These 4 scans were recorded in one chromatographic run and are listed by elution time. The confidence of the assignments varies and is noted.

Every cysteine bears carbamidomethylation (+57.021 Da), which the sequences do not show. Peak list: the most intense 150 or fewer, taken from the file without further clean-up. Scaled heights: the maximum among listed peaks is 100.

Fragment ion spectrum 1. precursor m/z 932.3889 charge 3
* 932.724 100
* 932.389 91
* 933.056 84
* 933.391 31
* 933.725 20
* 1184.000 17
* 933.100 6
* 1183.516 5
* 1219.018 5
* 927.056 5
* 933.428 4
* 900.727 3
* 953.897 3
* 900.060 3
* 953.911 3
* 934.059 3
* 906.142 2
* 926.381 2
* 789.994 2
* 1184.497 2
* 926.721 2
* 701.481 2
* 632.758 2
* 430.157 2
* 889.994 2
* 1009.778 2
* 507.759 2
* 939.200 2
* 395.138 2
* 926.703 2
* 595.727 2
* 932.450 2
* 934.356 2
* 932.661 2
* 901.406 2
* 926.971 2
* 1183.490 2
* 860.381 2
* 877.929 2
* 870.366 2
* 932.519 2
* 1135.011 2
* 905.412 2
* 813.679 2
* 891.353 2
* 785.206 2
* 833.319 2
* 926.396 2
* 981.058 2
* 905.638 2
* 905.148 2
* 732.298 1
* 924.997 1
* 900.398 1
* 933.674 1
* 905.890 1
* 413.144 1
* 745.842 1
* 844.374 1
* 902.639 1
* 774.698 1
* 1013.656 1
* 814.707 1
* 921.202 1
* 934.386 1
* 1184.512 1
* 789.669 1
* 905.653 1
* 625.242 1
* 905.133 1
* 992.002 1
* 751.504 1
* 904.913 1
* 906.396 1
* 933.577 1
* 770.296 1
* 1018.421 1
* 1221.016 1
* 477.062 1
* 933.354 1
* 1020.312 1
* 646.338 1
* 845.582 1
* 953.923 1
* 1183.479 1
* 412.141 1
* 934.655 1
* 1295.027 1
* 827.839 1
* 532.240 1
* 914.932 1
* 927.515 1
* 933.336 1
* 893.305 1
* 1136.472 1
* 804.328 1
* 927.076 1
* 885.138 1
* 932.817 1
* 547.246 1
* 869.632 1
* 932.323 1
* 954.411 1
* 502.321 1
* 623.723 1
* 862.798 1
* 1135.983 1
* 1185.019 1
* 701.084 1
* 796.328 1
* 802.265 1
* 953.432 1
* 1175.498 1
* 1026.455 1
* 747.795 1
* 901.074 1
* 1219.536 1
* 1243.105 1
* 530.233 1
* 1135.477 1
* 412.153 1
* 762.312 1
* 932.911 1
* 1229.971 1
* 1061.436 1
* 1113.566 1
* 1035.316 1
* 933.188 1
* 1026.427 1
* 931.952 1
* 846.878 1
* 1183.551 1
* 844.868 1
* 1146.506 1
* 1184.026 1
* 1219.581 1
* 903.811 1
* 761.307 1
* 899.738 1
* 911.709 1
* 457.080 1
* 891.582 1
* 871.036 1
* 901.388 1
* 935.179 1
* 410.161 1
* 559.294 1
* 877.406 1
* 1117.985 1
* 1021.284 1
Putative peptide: GEGDAPFSEPGTTSTQRPS(+79.97)S(+79.97)PETATK
Chance of being right: 0.20
Also possible: GEGDAPFSEPGTTS(+79.97)TQRPSS(+79.97)PETATK (prob. 0.10)
Peaks accounted for for the leading candidate:
| m/z | ion |
|---|---|
| 412.141 | b5-H2O |
| 430.157 | b5 |
| 646.338 | y6 |
| 761.307 | b8 |
| 870.366 | y24^3+ |
| 926.381 | prec-H2O^3+ |
| 926.703 | prec-NH3^3+ |
| 926.721 | prec-H2O^3+ 13C |
| 927.056 | prec-H2O^3+ 13C2 |
| 932.389 | prec^3+ |
| 1061.436 | y19^2+ |
| 1183.490 | y21^2+ |
| 1219.018 | y22^2+ |
| 1229.971 | b23-H2O^2+ |

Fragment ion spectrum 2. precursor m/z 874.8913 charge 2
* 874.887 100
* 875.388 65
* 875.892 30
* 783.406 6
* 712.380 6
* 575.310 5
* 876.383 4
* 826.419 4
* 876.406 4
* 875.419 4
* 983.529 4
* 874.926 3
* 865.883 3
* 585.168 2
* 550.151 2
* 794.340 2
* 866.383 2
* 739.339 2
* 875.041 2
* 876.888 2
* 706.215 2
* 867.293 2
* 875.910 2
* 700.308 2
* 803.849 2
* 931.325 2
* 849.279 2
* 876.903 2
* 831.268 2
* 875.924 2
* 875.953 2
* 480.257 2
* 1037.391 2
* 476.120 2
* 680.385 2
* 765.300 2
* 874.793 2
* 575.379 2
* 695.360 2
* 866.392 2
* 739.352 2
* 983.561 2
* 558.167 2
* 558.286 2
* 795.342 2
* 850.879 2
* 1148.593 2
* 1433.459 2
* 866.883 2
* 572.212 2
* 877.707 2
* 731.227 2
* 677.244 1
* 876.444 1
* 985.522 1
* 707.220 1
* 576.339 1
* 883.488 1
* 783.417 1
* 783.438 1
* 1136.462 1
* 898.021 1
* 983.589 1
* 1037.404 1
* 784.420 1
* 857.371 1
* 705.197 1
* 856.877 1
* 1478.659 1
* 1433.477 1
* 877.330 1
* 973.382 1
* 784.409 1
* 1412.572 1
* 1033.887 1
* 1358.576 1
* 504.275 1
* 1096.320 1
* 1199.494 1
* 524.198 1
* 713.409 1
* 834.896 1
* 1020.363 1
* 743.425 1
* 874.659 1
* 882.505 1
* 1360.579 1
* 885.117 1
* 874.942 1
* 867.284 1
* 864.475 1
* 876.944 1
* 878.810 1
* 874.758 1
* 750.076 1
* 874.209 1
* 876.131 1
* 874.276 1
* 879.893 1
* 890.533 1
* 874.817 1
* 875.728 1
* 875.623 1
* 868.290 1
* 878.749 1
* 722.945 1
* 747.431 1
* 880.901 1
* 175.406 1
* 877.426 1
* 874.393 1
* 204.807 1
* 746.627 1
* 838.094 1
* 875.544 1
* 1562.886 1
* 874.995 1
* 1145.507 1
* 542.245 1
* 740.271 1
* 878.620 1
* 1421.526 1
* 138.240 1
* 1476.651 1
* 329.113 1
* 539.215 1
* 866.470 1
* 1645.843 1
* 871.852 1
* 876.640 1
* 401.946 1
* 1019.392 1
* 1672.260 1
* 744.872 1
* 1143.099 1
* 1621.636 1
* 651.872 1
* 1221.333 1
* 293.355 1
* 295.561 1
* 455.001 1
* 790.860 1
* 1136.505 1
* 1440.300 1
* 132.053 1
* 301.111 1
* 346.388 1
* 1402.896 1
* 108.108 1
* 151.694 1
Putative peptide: GSQSY(+79.97)YTVAHAISER
Chance of being right: 0.85
Also possible: GSQSYY(+79.97)TVAHAISER (prob. 0.10)
Peaks accounted for for the leading candidate:
| m/z | ion |
|---|---|
| 504.275 | y4 |
| 558.286 | y5-NH3 |
| 575.310 | y5 |
| 585.168 | b5-H2O |
| 695.360 | y6-NH3 |
| 712.380 | y6 |
| 783.406 | y7 |
| 784.409 | y7 13C |
| 794.340 | y13-NH3^2+ |
| 849.279 | b7-H2O |
| 864.475 | y8-H2O |
| 865.883 | prec-H2O^2+ |
| 866.383 | prec-H2O^2+ 13C |
| 866.392 | prec-H2O^2+ 13C |
| 866.883 | prec-H2O^2+ 13C2 |
| 867.293 | b7 |
| 868.290 | b7 13C |
| 874.887 | prec^2+ |
| 983.529 | y9 |
| 1019.392 | b9-H2O |
| 1020.363 | b9-NH3 |
| 1037.391 | b9 |
| 1358.576 | b12 |
| 1476.651 | y12 |

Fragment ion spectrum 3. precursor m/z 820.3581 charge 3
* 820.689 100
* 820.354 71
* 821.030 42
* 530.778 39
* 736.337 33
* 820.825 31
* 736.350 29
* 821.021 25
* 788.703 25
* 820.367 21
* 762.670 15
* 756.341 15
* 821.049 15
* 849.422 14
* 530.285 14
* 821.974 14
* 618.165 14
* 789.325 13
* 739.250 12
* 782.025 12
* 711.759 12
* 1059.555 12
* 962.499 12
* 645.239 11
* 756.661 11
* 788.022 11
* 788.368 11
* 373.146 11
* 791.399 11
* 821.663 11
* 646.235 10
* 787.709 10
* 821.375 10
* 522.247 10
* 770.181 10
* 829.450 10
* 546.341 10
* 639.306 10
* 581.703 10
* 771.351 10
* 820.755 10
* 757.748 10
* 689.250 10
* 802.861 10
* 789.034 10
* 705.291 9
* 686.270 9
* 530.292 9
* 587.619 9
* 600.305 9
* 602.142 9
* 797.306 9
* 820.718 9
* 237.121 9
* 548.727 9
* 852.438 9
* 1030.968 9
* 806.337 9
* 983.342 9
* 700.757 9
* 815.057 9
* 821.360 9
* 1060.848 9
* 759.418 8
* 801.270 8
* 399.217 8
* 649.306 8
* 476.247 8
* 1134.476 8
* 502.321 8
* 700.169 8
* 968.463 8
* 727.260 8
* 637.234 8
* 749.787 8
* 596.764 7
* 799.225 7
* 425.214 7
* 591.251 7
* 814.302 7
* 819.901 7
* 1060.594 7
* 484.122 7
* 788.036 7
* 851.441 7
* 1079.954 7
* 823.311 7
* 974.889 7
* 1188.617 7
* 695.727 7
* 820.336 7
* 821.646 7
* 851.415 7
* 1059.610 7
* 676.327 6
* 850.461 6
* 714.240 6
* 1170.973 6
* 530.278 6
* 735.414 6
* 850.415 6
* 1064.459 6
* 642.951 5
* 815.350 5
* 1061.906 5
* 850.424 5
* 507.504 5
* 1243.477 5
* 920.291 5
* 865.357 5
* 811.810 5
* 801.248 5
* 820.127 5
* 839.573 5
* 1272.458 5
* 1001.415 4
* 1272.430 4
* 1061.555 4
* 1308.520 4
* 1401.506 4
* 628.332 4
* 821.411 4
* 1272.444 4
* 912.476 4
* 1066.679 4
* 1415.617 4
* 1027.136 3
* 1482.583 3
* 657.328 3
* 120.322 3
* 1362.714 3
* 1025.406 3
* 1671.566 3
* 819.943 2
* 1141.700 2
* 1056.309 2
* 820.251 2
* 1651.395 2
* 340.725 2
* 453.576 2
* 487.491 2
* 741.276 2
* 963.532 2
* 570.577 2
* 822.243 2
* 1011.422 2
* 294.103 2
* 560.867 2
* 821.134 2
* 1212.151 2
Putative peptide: S(+79.97)SKLSDTTEY(+79.97)QPILSSYSHR
Chance of being right: 0.30
Also possible: SSKLS(+79.97)DTTEY(+79.97)QPILSSYSHR (prob. 0.25); SS(+79.97)KLSDTTEY(+79.97)QPILSSYSHR (prob. 0.15)
Peaks accounted for for the leading candidate:
| m/z | ion |
|---|---|
| 399.217 | y3 |
| 425.214 | y7^2+ |
| 530.285 | y9^2+ |
| 600.305 | b6-H3PO4 |
| 649.306 | y5 |
| 700.757 | b11^2+ |
| 736.337 | y6 |
| 771.351 | y12-H2O^2+ |
| 787.709 | prec-H3PO4^3+ |
| 797.306 | b13-NH3^2+ |
| 820.354 | prec^3+ |
| 820.689 | prec^3+ 13C |
| 849.422 | y7 |
| 850.424 | y7 13C |
| 962.499 | y8 |
| 1059.555 | y9 |
| 1134.476 | b19-NH3^2+ |
| 1272.444 | b10 |

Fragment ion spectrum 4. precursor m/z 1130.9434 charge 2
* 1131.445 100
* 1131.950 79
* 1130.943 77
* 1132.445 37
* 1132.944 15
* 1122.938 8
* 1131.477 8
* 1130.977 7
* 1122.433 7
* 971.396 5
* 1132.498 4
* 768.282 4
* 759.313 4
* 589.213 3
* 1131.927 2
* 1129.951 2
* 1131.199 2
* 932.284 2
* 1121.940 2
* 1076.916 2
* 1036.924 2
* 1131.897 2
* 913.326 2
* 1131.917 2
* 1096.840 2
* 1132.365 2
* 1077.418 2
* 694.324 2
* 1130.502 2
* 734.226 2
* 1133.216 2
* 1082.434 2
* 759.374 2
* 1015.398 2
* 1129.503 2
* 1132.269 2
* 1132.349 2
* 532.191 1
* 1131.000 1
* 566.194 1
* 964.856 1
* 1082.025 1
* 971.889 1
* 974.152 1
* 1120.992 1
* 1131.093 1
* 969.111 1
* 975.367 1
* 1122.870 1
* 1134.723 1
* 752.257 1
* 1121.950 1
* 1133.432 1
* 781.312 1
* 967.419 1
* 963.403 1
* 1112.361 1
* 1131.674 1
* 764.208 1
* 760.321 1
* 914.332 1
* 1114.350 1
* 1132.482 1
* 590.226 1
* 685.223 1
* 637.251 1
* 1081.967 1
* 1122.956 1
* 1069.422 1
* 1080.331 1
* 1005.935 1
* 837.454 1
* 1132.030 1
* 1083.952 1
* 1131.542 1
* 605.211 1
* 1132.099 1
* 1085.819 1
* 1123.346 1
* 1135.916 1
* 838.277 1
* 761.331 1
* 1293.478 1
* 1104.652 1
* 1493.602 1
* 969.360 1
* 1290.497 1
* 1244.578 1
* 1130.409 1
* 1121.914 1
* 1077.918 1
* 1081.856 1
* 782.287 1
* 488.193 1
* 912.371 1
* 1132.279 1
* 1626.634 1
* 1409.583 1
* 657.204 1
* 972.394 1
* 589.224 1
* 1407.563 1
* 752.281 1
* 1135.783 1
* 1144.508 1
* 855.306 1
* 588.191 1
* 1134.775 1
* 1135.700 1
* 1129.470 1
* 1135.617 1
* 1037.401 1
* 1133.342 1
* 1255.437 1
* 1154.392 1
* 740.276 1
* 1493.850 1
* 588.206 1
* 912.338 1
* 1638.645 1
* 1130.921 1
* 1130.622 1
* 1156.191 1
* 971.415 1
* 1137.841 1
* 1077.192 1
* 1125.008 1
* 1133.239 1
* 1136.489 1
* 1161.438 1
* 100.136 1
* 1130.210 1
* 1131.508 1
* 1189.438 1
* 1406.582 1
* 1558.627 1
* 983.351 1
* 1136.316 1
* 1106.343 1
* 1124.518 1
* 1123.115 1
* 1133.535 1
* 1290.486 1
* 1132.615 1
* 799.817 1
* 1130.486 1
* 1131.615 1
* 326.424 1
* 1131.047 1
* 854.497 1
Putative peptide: MGMGNNYSGGYGTPDGLGGY(+79.97)GR
Chance of being right: 0.99
Peaks accounted for:
| m/z | ion |
|---|---|
| 532.191 | y4 |
| 588.191 | b6-NH3 |
| 589.213 | y5 |
| 605.211 | b6 |
| 759.313 | y7 |
| 760.321 | y7 13C |
| 761.331 | y7 13C2 |
| 768.282 | b7 |
| 838.277 | b8-NH3 |
| 855.306 | b8 |
| 912.338 | b9 |
| 969.360 | b10 |
| 971.396 | y9 |
| 972.394 | y9 13C |
| 1036.924 | y20^2+ |
| 1081.967 | prec-H3PO4^2+ |
| 1121.940 | prec-H2O^2+ |
| 1122.433 | prec-NH3^2+ |
| 1122.938 | prec-NH3^2+ 13C |
| 1130.943 | prec^2+ |
| 1161.438 | a12 |
| 1189.438 | b12 |
| 1290.486 | b13 |
| 1406.582 | y14 |
| 1493.602 | y15 |
| 1638.645 | y16-H2O |

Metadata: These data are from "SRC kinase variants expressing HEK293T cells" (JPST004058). The sample under study is from Homo sapiens. Sample conditions: strain: HEK293T; material: cell lysate; extract: TiO2 phosphopeptide enrichment. Peptides were generated by digestion with trypsin.